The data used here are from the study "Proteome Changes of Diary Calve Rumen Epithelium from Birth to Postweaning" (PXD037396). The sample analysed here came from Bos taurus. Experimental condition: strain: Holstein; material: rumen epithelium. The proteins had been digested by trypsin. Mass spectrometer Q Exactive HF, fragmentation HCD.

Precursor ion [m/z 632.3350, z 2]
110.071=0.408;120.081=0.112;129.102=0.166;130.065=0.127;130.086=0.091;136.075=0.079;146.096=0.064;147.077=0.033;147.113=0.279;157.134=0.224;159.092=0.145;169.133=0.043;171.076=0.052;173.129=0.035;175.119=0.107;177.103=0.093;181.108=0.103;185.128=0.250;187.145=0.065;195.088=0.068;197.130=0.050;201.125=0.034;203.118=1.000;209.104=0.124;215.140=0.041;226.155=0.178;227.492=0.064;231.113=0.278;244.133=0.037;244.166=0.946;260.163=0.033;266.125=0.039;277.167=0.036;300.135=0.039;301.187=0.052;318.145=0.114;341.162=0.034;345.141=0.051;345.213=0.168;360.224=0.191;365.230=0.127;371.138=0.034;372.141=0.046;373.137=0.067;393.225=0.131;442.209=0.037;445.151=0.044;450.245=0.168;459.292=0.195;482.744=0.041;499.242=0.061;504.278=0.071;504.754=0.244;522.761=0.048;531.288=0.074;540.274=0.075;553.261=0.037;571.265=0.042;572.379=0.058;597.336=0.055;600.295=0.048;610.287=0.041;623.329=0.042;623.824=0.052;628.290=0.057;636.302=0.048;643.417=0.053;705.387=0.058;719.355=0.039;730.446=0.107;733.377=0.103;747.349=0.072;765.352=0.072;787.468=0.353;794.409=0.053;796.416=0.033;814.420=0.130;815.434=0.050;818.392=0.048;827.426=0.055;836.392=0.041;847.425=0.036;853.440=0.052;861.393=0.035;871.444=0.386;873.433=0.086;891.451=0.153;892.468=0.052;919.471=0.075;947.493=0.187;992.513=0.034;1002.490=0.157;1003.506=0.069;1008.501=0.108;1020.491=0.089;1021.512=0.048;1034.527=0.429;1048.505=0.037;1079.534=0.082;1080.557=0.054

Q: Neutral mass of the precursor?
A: 1262.655 Da, which is the difference m/z − 1.00728 multiplied by 2.

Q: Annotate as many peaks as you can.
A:
147.113  y1 +K
244.166  y2 +P
345.213  y3 +T
531.288  y4 +W
814.420  y6 +PW
871.444  y7 +G
1008.501  y8 +H
504.754  y8 2+
1079.534  y9 +A
540.274  y9 2+
185.128  b2 +AL
393.225  b4 +AH
450.245  b5 +G
733.377  b7 +PW
919.471  b8 +W
1020.491  b9 +T
129.102  y1-H2O
130.086  y1-NH3
226.155  y2-H2O
796.416  y6-H2O
853.440  y7-H2O
1002.490  b9-H2O
157.134  a2
365.230  a4
992.513  a9
623.329  precursor-H2O 2+
623.824  precursor-NH3 2+
266.125  internal AHG
341.162  internal GPW
571.265  internal PWWT
110.071  imm H
159.092  imm W

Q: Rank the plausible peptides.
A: ALAHGPWWTPK (almost certain, 99%)

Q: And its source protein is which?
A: 1-phosphatidylinositol 4,5-bisphosphate phosphodiesterase delta-1 (PLCD1, P10895), residues 619 to 629.

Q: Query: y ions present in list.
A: y1, y2, y3, y4, y6, y7, y8 and y9.

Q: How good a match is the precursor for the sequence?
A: The calculated m/z comes out at 632.3353, for an error of -0.5 ppm.

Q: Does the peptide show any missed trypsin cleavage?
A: No, none.